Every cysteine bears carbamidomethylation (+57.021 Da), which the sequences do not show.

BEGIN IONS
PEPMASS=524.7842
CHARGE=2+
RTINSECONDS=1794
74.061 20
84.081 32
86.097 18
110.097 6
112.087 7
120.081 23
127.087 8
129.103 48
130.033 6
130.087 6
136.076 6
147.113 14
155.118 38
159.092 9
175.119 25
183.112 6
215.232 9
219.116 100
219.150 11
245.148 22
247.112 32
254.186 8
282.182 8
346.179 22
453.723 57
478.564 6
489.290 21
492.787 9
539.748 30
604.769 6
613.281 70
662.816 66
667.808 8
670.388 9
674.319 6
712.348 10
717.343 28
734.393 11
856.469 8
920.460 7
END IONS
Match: KWGGGVM(+15.99)GLK (confidence 0.90)
Modifications: oxidation on M7
Elemental formula: C47H77N13O12S
Calculated mass: 1047.5535 Da
Mass error: +0.3 ppm
Share of listed intensity explained: 20%
Cleavages seen: 3 of 9
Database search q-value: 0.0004
Protein: 60S ribosomal protein L7a (Esi_0043_0040, D8LN40)
Residues: 225-234
Observed mass: 1047.554 Da
Residues the ladder does not order: G3-L9
Labelled peaks:
ion	m/z
immonium K-NH3	84.081
immonium L/I	86.097
y1-H2O	129.103
y1-NH3	130.087
y1	147.113
immonium W	159.092
precursor-CH4SO 2+	492.787
y8-CH4SO	670.388
y8	734.393
y9-CH4SO	856.469
y9	920.460

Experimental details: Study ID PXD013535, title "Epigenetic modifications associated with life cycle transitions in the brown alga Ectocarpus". The sample comes from Ectocarpus siliculosus. The study surveys histone post-translational modifications in the brown alga Ectocarpus by mass spectrometry of gel-purified histones. It combines this census with ChIP-seq and RNA-seq of sporophyte and gametophyte generations to relate histone marks to generation-biased gene expression. The deposited runs are identification runs. Sample details: strain: Ec32; material: histones from isolated nuclei; extract: acid-extracted histones, SDS-PAGE gel band, protease digest. Proteolysis: trypsin. Mass spectrometer: Q Exactive HF-X. Fragmentation method: HCD.